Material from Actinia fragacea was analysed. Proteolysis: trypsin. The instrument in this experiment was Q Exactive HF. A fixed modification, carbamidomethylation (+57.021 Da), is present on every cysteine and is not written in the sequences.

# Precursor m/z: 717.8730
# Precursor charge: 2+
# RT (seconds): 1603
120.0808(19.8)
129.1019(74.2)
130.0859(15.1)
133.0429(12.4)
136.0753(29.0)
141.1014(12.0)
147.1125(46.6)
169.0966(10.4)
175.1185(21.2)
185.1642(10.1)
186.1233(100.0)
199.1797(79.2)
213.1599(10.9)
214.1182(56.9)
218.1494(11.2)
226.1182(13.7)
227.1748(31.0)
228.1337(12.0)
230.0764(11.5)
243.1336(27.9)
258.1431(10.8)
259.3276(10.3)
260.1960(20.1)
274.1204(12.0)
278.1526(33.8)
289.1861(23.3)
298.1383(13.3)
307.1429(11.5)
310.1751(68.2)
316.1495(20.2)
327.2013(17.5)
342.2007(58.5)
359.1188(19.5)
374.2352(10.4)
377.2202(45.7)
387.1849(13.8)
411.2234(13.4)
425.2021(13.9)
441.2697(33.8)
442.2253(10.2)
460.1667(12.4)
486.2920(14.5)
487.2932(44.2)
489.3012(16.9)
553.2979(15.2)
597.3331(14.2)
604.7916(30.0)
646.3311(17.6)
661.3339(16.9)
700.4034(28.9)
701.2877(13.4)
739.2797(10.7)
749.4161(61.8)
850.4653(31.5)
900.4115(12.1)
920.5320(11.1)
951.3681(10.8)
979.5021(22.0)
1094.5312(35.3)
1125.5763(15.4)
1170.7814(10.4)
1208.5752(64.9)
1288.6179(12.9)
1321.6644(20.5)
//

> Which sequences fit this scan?
ILNDETPVKDYK (good, 90%)

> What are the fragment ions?
a2 at 199.1797 | y1-H2O at 129.1019 | y2 at 310.1751 | y10 at 1208.5752 | y6 at 749.4161 | y1 at 147.1125 | y9 at 1094.5312 | y7 at 850.4653 | b2 at 227.1748 | y10++ at 604.7916 | imm. Y at 136.0753 | y8 at 979.5021 | y11 at 1321.6644 | internal-NDE at 359.1188 | y11++ at 661.3339 | b10 at 1125.5763 | y4 at 553.2979 | y1-NH3 at 130.0859 | y3 at 425.2021 | internal-NDET at 460.1667

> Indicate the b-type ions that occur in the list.
b2 and b10.

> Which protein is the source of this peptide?
UV excision repair protein RAD23 (LOC116298505, A0A6P8I2V1, Actinia tenebrosa), residues 52 to 63.